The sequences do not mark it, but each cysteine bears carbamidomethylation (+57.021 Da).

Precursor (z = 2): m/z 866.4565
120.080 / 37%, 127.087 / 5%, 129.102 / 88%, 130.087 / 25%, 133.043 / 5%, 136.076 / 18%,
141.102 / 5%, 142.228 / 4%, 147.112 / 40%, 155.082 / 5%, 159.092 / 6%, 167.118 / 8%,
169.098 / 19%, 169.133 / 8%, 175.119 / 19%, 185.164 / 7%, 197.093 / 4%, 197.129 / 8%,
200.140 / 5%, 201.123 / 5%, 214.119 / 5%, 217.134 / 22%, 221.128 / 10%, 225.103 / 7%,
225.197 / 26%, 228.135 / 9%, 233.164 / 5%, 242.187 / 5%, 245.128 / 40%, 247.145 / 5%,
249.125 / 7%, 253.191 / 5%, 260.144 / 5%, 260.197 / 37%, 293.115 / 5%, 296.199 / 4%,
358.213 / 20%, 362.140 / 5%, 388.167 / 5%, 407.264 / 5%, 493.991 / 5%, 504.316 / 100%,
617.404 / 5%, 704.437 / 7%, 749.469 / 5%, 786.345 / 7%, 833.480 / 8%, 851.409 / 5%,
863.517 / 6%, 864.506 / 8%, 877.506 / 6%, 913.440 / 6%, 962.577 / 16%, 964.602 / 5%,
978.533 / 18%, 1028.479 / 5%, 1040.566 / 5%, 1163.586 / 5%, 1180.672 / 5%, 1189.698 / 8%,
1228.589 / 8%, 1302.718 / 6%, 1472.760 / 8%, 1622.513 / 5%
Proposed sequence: KMYESFIESLPFLK
Match confidence: very high, 99%
Next best: none close
Calculated mass: 1730.8953 Da; Precursor error: +1.8 ppm; Matched intensity: 53%; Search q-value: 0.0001; Measured neutral mass: 1730.898 Da; Residues whose order the peaks leave open: K1-M2, Y3-E4, S5-F6
Peaks accounted for: 147.112 (y1 +K), 260.197 (y2 +L), 407.264 (y3 +F), 504.316 (y4 +P), 617.404 (y5 +L), 704.437 (y6 +S), 833.480 (y7 +E), 1180.672 (y10 +SFI), 1472.760 (y12 +YE), 260.144 (b2 +KM), 786.345 (b6), 1028.479 (b8 +IE), 1228.589 (b10 +SL), 129.102 (y1-H2O), 130.087 (y1-NH3), 242.187 (y2-H2O), 358.213 (internal LPF), 120.080 (immonium F), 136.076 (immonium Y)

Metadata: The sample derives from Felis catus. Sample details: material: brain tissue; health: healthy. Digested with trypsin. The peptide ions were fragmented by HCD; the mass spectrometer was Q Exactive HF.